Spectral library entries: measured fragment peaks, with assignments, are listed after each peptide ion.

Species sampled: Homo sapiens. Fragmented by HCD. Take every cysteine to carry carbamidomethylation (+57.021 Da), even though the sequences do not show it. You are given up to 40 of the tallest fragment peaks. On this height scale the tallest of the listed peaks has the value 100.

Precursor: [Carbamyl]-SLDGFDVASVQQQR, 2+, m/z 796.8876
[1349.65,16] = y12
[1234.62,22] = y11
[1177.60,10] = y10
[1100.63,14]
[1080.51,7]
[1030.53,72] = y9
[1015.59,8]
[915.50,44] = y8
[849.41,15]
[816.43,100] = y7
[745.40,64] = y6
[658.36,18] = y5
[563.25,10] = b5
[559.29,36] = y4
[551.36,8]
[548.24,15]
[487.27,21]
[435.15,25] = int. DGFD
[433.18,11]
[431.24,15] = y3
[416.18,27] = b4
[415.16,22]
[406.20,8]
[373.17,16] = int. DVAS
[359.16,16] = b3
[320.12,11] = int. DGF
[316.15,13]
[286.14,20] = int. LDG
[263.10,12] = int. FD
[235.11,18] = int. FD-CO
[226.12,23] = b2-H2O
[201.12,19]
[201.09,9]
[175.12,21] = y1
[173.13,19]
[147.11,9]
[136.08,11]
[131.05,8] = b1
[129.10,8]
[120.08,23] = immonium F
ID confidence: high

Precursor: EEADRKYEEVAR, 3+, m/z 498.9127
[766.37,10] = y6
[721.37,38]
[711.35,13] = b6-H2O
[683.34,13] = y11++
[618.82,36] = y10++
[603.31,23] = y5
[583.30,9] = y9++
[553.27,10]
[525.79,12] = y8++
[493.24,16] = parent-NH3+++
[492.91,15] = parent-H2O+++
[474.27,23] = y4
[345.22,18] = y3
[304.16,9]
[246.16,14] = y2
[243.08,26]
[241.08,16] = b2-H2O
[240.14,12]
[231.10,20] = a2
[217.08,9]
[213.09,14]
[203.09,9]
[201.12,9]
[195.08,14]
[185.13,13]
[175.12,51] = y1
[171.08,13]
[167.08,9]
[159.08,9]
[147.11,19]
[137.12,25]
[136.08,77] = immonium Y
[134.04,12]
[130.09,16]
[130.05,9]
[129.10,100]
[129.07,9]
[120.08,27]
[110.07,14]
[102.06,40] = a1
ID confidence: high

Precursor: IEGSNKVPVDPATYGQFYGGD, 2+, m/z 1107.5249
[1656.82,6] = b16
[1486.65,24] = y14
[1308.68,6] = b13
[1207.63,8] = b12
[1175.50,28] = y11
[1099.03,6]
[1098.54,7]
[1076.51,8]
[1039.54,29] = b10
[1007.41,6] = y9
[975.46,6] = b18-NH3++
[929.44,10]
[924.52,17] = b9
[906.35,9]
[902.45,7] = b17++
[765.36,6]
[744.36,8]
[743.30,10] = y7
[728.39,100] = b7
[711.38,13]
[710.38,23] = b7-H2O
[700.40,7] = a7
[629.33,21] = b6
[618.29,9] = int. PATYGQ
[558.22,15] = y5
[496.22,8] = int. YGQF
[486.27,9]
[411.15,22] = y4
[387.20,7] = int. GSNK
[349.15,8] = int. YGQ
[333.16,9] = int. GQF
[312.16,11] = int. PVD
[311.14,9] = int. FY
[283.14,13] = int. FY-CO
[248.09,9] = y3
[221.09,9] = int. YG
[186.09,9] = int. GQ
[136.08,16] = immonium Y
[129.10,10]
[120.08,6] = immonium F
ID confidence: high

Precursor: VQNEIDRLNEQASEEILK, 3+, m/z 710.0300
[1192.58,6]
[1191.56,5]
[1061.47,7]
[1021.01,6]
[1006.99,26]
[1006.51,29]
[966.43,12]
[958.52,27]
[950.98,100] = y16++
[942.47,18] = y16-NH3++
[934.46,6]
[893.96,17] = y15++
[837.40,6]
[829.44,24] = y14++
[820.37,6]
[789.43,16] = y7
[773.39,11] = y13++ M+1
[772.89,10] = y13++
[718.40,14] = y6
[671.67,13]
[671.01,12]
[589.30,13]
[364.98,11]
[337.02,5]
[260.20,18] = y2
[253.09,14]
[244.09,15] = int. NE
[228.13,48] = b2
[227.17,6] = int. IL
[211.14,5]
[211.11,20] = b2-NH3
[199.18,15] = int. IL-CO
[187.14,10] = y3++
[175.12,7]
[147.11,17] = y1
[136.08,11]
[129.10,20] = y1-H2O
[120.08,12]
[117.10,18]
[110.07,14]
ID confidence: high